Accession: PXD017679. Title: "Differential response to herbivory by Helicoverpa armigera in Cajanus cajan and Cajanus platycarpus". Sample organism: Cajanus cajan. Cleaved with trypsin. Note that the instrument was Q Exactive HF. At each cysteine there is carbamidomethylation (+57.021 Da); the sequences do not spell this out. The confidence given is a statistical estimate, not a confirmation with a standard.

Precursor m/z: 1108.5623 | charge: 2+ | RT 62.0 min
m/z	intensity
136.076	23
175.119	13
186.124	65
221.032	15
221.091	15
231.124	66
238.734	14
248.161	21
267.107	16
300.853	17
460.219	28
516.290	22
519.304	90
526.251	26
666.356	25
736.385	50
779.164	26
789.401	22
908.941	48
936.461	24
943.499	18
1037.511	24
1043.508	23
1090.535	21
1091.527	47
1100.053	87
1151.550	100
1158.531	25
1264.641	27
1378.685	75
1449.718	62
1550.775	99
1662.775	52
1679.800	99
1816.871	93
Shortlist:
* LTGKHETANINTFSWGVANR, very strong, 99%
Mods: none
Formula: C97H150N30O30
Monoisotopic mass: 2215.1134 Da
Bond coverage: 12 of 19
Source protein: Glutamine synthetase (KK1_005408, A0A151U0G8)
Observed mass: 2215.110 Da
Order not fixed by the main ion series: L1-K4, S14-W15, G16-N19
Explained peaks:
175.119  y1 +R
516.290  y5
789.401  y7 +SW
936.461  y8 +F
1037.511  y9 +T
1151.550  y10 +N
1264.641  y11 +I
1378.685  y12 +N
1449.718  y13 +A
1550.775  y14 +T
1679.800  y15 +E
1816.871  y16 +H
908.941  y16 2+
666.356  b6
1662.775  y15-NH3
1043.508  y19-NH3 2+
519.304  b5-H2O
1100.053  precursor-NH3 2+
186.124  internal GK
267.107  internal HE